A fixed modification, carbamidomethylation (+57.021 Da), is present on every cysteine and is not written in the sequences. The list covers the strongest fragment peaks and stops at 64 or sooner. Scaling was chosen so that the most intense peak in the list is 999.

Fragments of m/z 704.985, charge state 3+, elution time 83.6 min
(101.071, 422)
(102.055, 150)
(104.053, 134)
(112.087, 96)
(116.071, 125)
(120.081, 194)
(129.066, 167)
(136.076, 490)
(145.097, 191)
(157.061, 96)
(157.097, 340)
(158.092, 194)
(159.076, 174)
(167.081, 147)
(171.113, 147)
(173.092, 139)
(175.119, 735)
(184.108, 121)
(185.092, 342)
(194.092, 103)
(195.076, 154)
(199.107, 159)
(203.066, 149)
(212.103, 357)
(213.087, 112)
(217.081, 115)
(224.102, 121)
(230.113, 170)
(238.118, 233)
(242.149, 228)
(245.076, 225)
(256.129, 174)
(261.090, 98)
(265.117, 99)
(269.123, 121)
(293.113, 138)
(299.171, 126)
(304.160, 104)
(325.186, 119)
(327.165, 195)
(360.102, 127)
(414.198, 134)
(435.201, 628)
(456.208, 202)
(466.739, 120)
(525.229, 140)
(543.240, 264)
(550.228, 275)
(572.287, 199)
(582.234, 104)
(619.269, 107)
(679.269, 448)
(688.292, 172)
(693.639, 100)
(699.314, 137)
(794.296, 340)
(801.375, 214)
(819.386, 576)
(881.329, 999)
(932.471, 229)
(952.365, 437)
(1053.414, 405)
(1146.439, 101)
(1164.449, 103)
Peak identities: 175.12 y1 +R, 304.16 y2 +E, 435.20 y3 +M, 550.23 y4 +D, 679.27 y5 +E, 794.30 y6 +D, 881.33 y7 +S, 952.37 y8 +A, 1053.41 y9 +T, 185.09 b2 +SP, 414.20 b5 +TGA, 543.24 b6 +E, 819.39 b8 +YL, 932.47 b9 +L, 158.09 y1-NH3, 1164.45 y10-NH3, 582.23 y10-H2O++, 167.08 b2-H2O, 525.23 b6-H2O, 688.29 b7-H2O, 801.38 b8-H2O, 157.10 a2, 699.31 prec-NH3+++, 129.07 int(GA), 145.10 int(TA-CO), 159.08 int(TG), 171.11 int(PT-CO), 173.09 int(TA), 199.11 int(PT), 203.07 int(SD), 212.10 int(QT-H2O), 217.08 int(DE-CO), 230.11 int(QT), 238.12 int(PTG-H2O), 242.15 int(LQ), 245.08 int(DE), 256.13 int(PTG), 261.09 int(ME), 265.12 int(EY-CO), 293.11 int(EY), 327.17 int(PTGA), 360.10 int(DED), 456.21 int(PTGAE), 619.27 int(PTGAEY), 101.07 imm(Q), 102.06 imm(E), 104.05 imm(M), 112.09 imm(R-NH3), 136.08 imm(Y)
Sequence: SPTGAEYLLQTASDEDMER
ID confidence: 99%
Could also be: none
Chemical formula: C87H137N23O36S
Monoisotopic mass: 2111.9317 Da
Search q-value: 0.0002
Precursor neutral mass: 2111.933 Da
Residues the ladder does not order: S1-P2, T3-A5, Y7-L8

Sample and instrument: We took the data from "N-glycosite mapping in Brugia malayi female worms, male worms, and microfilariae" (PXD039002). Sample: Brugia malayi. Experimental condition: material: microfilariae; time: microfilariae; treatment: PNGase F deglycosylation in 18O water; extract: total tryptic peptides (no enrichment). Peptides were generated by digestion with trypsin. Mass spectrometer: Q Exactive. Fragmentation method: HCD.